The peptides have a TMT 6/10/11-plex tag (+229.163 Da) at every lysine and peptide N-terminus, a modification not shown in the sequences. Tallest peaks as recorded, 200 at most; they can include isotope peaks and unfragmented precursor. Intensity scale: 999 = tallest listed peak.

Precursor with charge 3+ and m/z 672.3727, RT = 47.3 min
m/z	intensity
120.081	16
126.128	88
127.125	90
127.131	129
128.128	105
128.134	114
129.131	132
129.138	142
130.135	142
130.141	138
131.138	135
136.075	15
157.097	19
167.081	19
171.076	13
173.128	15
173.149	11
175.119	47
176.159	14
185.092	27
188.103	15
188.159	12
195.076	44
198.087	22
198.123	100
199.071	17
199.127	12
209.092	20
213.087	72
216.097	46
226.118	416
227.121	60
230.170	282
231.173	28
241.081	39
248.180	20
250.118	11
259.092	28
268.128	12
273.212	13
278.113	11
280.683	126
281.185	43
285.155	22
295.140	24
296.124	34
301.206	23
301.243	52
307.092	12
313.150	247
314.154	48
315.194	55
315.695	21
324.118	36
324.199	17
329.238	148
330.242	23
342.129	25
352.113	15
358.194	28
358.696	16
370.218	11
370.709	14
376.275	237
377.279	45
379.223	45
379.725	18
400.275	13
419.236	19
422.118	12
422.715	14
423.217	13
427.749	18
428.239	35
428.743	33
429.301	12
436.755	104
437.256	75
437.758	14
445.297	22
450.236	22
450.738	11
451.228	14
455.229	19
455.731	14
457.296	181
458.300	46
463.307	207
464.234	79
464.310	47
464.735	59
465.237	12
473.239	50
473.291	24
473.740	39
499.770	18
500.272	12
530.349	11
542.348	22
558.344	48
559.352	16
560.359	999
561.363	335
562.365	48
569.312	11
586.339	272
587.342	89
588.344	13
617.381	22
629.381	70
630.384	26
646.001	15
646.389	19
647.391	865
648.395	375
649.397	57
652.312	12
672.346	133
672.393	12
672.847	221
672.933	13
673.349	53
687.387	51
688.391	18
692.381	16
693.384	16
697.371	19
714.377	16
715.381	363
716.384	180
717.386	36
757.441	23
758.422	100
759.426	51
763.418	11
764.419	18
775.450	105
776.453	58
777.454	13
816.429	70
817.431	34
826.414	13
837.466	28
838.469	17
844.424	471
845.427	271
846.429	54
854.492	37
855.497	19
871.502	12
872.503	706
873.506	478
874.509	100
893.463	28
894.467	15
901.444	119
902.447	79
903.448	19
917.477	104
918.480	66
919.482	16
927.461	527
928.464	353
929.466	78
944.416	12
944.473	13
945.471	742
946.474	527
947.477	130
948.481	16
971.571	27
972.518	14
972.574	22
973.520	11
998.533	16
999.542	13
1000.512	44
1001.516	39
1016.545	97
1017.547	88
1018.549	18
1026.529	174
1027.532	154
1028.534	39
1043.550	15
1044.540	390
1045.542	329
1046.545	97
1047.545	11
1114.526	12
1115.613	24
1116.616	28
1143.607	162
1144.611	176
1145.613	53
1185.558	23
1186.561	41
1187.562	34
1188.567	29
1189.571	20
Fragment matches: 126.128 = tag reporter, 127.125 = tag reporter, 127.131 = tag reporter, 128.128 = tag reporter, 128.134 = tag reporter, 129.131 = tag reporter, 129.138 = tag reporter, 130.135 = tag reporter, 130.141 = tag reporter, 131.138 = tag reporter, 157.097 = int. SP-CO, 167.081 = int. SP-H2O, 185.092 = int. SP, 188.103 = int. QS-CO, 198.087 = int. QS-H2O, 198.123 = int. PQ-CO, 199.127 = int. PQ-CO+i, 216.097 = int. QS, 226.118 = int. PQ, 227.121 = int. PQ+i, 230.170 = whole tag, 231.173 = whole tag+i, 241.081 = int. EE-H2O, 259.092 = int. EE, 280.683 = y3^2, 281.185 = y3^2+i, 295.140 = int. PQS-H2O, 301.243 = a1, 313.150 = int. PQS, 314.154 = int. PQS+i, 315.194 = y4-H2O^2, 315.695 = y4-H2O^2+i, 324.199 = y4^2, 329.238 = b1, 330.242 = b1+i, 376.275 = y1, 377.279 = y1+i, 379.223 = y5-H2O^2, 379.725 = y5-H2O^2+i, 427.749 = y6-H2O^2, 428.239 = y6-NH3^2, 428.743 = y6-NH3^2+i, 429.301 = a2, 436.755 = y6^2, 437.256 = y6^2+i, 437.758 = y6^2+2i, 445.297 = y2-H2O, 457.296 = b2, 458.300 = b2+i, 463.307 = y2, 464.310 = y2+i, 542.348 = y3-H2O, 558.344 = a3, 559.352 = a3+i, 560.359 = y3, 561.363 = y3+i, 562.365 = y3+2i, 569.312 = b3-NH3, 586.339 = b3, 587.342 = b3+i, 588.344 = b3+2i, 629.381 = y4-H2O, 630.384 = y4-H2O+i, 647.391 = y4, 648.395 = y4+i, 649.397 = y4+2i, 687.387 = a4, 688.391 = a4+i, 697.371 = b4-H2O, 715.381 = b4, 716.384 = b4+i, 717.386 = b4+2i, 757.441 = y5-H2O, 758.422 = y5-NH3, 759.426 = y5-NH3+i, 775.450 = y5, 776.453 = y5+i, 777.454 = y5+2i, 816.429 = a5, 817.431 = a5+i, 826.414 = b5-H2O, 844.424 = b5, 845.427 = b5+i, 846.429 = b5+2i, 854.492 = y6-H2O, 855.497 = y6-H2O+i, 872.503 = y6, 873.506 = y6+i, 874.509 = y6+2i, 917.477 = a6, 918.480 = a6+i, 919.482 = a6+2i, 927.461 = b6-H2O, 928.464 = b6-H2O+i, 929.466 = b6-H2O+2i, 945.471 = b6, 946.474 = b6+i, 947.477 = b6+2i, 948.481 = b6+3i, 971.571 = y7, 972.574 = y7+i, 1016.545 = a7, 1017.547 = a7+i, 1018.549 = a7+2i, 1026.529 = b7-H2O, 1027.532 = b7-H2O+i, 1028.534 = b7-H2O+2i, 1044.540 = b7, 1045.542 = b7+i, 1046.545 = b7+2i, 1047.545 = b7+3i, 1115.613 = a8, 1116.616 = a8+i, 1143.607 = b8, 1144.611 = b8+i, 1145.613 = b8+2i
Best match: VQEEETVVPQSPSK
Estimated probability: 0.99
Calculated monoisotopic mass: 2014.0988 Da
Error: -1.3 ppm
Intensity explained: 87%
Bond coverage: 13 of 13
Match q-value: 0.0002
Protein's organism: Drosophila melanogaster
Precursor neutral mass: 2014.096 Da

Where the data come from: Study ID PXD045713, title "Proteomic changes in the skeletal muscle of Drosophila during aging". The biological material was derived from Drosophila melanogaster. Recorded for this sample: run type: fraction series; strain: w1118; material: thorax (skeletal muscle), male; mixed conditions: age 1 week and 8 weeks; fraction: 2. Proteins were digested with trypsin. Precursors were fragmented using HCD; instrument: Orbitrap Fusion.